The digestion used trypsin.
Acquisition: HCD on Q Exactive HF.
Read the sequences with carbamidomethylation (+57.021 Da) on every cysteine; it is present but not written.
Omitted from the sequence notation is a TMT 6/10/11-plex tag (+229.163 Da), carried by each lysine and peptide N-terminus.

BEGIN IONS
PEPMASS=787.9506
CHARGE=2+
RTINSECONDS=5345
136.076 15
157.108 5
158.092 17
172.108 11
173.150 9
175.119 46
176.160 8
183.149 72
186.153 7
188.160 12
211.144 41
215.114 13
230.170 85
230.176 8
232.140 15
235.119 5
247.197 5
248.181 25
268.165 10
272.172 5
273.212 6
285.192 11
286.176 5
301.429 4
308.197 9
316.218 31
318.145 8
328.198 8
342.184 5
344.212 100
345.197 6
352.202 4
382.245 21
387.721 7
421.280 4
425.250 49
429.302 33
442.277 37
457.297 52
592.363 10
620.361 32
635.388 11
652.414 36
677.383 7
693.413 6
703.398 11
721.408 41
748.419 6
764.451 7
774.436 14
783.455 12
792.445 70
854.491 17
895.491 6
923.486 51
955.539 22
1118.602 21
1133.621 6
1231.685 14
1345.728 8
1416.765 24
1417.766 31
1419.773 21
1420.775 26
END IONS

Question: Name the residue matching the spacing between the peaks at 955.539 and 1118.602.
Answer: Gap 163.063: tyrosine (Y), residue mass 163.063.

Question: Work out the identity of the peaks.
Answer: 175.12 y1; 232.14 y2; 442.28 y4; 652.41 y6; 783.46 y7; 854.49 y8; 955.54 y9; 1118.60 y10; 1231.69 y11; 344.21 b1; 457.30 b2; 620.36 b3; 721.41 b4; 792.45 b5; 923.49 b6; 1133.62 b8; 157.11 y1-H2O; 158.09 y1-NH3; 215.11 y2-NH3; 328.20 y3-NH3; 425.25 y4-NH3; 635.39 y6-NH3; 703.40 b4-H2O; 774.44 b5-H2O; 316.22 a1; 429.30 a2; 592.36 a3; 693.41 a4; 764.45 a5; 895.49 a6; 183.15 int. PL-CO; 211.14 int. PL; 268.17 int. PIG; 308.20 int. PLP; 342.18 int. MPL; 421.28 int. PLPI; 136.08 imm. Y; 230.17 whole tag

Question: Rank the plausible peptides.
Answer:
  NLYTAMPLPIGR (very strong)

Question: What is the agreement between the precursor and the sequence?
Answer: The calculated m/z comes out at 787.9499, for an error of +0.8 ppm.

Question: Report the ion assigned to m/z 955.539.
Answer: The ion at m/z 955.539 is y9, corresponding to the last 9 residues (TAMPLPIGR), charge 1+.

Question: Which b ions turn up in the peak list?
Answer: b1, b2, b3, b4, b5, b6 and b8.

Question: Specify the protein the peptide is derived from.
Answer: Protein argonaute-2 (Ago2, Q8CJG0), residues 100 to 111.